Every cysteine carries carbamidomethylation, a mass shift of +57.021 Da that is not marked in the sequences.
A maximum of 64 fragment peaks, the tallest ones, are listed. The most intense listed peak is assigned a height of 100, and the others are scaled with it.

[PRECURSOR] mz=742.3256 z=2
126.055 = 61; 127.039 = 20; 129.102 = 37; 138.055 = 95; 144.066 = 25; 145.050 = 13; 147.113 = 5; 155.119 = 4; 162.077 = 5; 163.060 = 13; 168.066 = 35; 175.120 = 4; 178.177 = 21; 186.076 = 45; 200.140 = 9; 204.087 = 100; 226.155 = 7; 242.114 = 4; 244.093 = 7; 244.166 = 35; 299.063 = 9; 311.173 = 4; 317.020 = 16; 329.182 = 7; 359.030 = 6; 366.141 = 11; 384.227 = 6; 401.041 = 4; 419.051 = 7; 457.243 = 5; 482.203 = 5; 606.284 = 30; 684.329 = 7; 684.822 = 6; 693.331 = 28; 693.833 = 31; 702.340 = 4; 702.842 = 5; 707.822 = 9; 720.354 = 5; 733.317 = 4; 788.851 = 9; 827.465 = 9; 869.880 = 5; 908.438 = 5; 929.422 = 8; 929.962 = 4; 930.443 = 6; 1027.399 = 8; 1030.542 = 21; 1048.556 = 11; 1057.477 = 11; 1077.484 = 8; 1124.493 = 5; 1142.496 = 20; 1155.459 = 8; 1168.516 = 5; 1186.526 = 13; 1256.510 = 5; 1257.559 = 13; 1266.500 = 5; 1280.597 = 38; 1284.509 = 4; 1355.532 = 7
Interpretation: KAEGAGTEEEGT[Phospho]PK (confidence 0.95)
Calculated monoisotopic mass: 1482.6239 Da | Intensity explained: 29% | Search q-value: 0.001 | Precursor neutral mass: 1482.637 Da | Residues the ladder does not order: G4-A5, G6-E10, G11-T12
Fragment matches:
126.055 = 61 "?"; 127.039 = 20 "?"; 129.102 = 37 "y1-H2O"; 138.055 = 95 "?"; 144.066 = 25 "?"; 145.050 = 13 "?"; 147.113 = 5 "y1"; 155.119 = 4 "?"; 162.077 = 5 "?"; 163.060 = 13 "?"; 168.066 = 35 "?"; 175.120 = 4 "?"; 178.177 = 21 "?"; 186.076 = 45 "?"; 200.140 = 9 "b2"; 204.087 = 100 "?"; 226.155 = 7 "y2-H2O"; 242.114 = 4 "?"; 244.093 = 7 "?"; 244.166 = 35 "y2"; 299.063 = 9 "?"; 311.173 = 4 "b3-H2O"; 317.020 = 16 "?"; 329.182 = 7 "b3"; 359.030 = 6 "?"; 366.141 = 11 "?"; 384.227 = 6 "y4-H3PO4"; 401.041 = 4 "?"; 419.051 = 7 "?"; 457.243 = 5 "b5"; 482.203 = 5 "y4"; 606.284 = 30 "?"; 684.329 = 7 "?"; 684.822 = 6 "?"; 693.331 = 28 "precursor-H3PO4++"; 693.833 = 31 "precursor-H3PO4++ M+1"; 702.340 = 4 "?"; 702.842 = 5 "?"; 707.822 = 9 "?"; 720.354 = 5 "?"; 733.317 = 4 "precursor-H2O++"; 788.851 = 9 "?"; 827.465 = 9 "?"; 869.880 = 5 "?"; 908.438 = 5 "?"; 929.422 = 8 "y9-H3PO4"; 929.962 = 4 "?"; 930.443 = 6 "?"; 1027.399 = 8 "y9"; 1030.542 = 21 "?"; 1048.556 = 11 "?"; 1057.477 = 11 "y11-H3PO4"; 1077.484 = 8 "?"; 1124.493 = 5 "?"; 1142.496 = 20 "b12-H3PO4"; 1155.459 = 8 "y11"; 1168.516 = 5 "?"; 1186.526 = 13 "y12-H3PO4"; 1256.510 = 5 "?"; 1257.559 = 13 "y13-H3PO4"; 1266.500 = 5 "y12-H2O"; 1280.597 = 38 "?"; 1284.509 = 4 "y12"; 1355.532 = 7 "y13"

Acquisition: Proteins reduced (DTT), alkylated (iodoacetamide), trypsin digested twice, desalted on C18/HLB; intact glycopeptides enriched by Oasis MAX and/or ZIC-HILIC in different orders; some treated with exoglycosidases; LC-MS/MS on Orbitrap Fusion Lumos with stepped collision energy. Sample details: organism: Mus musculus; material: brain; treatment: sialidase. Digestion protease: trypsin. Instrument: Orbitrap Fusion Lumos (fragmentation by HCD).